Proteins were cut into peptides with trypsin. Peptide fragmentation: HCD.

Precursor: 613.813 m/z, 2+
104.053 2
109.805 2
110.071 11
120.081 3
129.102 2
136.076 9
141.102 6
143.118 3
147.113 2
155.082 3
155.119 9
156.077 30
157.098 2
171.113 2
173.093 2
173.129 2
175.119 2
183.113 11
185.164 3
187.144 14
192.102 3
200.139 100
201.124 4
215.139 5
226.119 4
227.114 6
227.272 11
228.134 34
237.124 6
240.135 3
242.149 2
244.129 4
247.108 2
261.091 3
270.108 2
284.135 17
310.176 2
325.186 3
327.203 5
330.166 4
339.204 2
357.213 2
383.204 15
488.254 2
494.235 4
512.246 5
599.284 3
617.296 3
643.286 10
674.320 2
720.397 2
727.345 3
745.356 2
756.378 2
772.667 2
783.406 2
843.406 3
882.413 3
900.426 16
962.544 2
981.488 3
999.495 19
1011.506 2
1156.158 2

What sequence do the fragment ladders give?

With a charge of 2+, the precursor at m/z 613.813 amounts to 1225.611 Da as a neutral molecule.

y ladder, read from the C-terminal end, beginning with water plus a proton (19.018):
y1 156.077: +137.059 = H
y2 227.114: +71.037 = A
y3 284.135: +57.021 = G
y4 383.204: +99.069 = V
y5 512.246: +129.042 = E
y6 643.286: +131.040 = M
y7 756.378: +113.092 = L/I
y8 843.406: +87.028 = S
y9 900.426: +57.020 = G
y10 999.495: +99.069 = V
Beyond the last y ion, up to the whole peptide (MH+): 227.12 = tentatively A + R, or L/I + N, or Q + V, order unknown

Starting from a proton (1.007), the b series reads from the N-terminus:
b2 228.134: +227.127 = tentatively A + R, or L/I + N, or Q + V, order unknown
b3 327.203: +99.069 = V

That gives <227.127>VGSLMEVGAH; these steps do not settle the rest. Any L could be I.

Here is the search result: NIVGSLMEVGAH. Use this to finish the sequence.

NI accounts for the 227.127 gap (calc. 227.127).
The whole peptide comes to 1225.613 Da, against 1225.611 measured.

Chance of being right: 0.99
What each peak is:
156.077 → y1
227.114 → y2
284.135 → y3
383.204 → y4
512.246 → y5
643.286 → y6
756.378 → y7
843.406 → y8
900.426 → y9
999.495 → y10
228.134 → b2
327.203 → b3
494.235 → y5-H2O
882.413 → y9-H2O
981.488 → y10-H2O
310.176 → b3-NH3
200.139 → a2
129.102 → int VG-CO
157.098 → int VG
173.129 → int SL-CO
183.113 → int SL-H2O
201.124 → int SL
226.119 → int VGS-H2O
244.129 → int VGS
261.091 → int ME
357.213 → int IVGS
104.053 → Imm-M
110.071 → Imm-H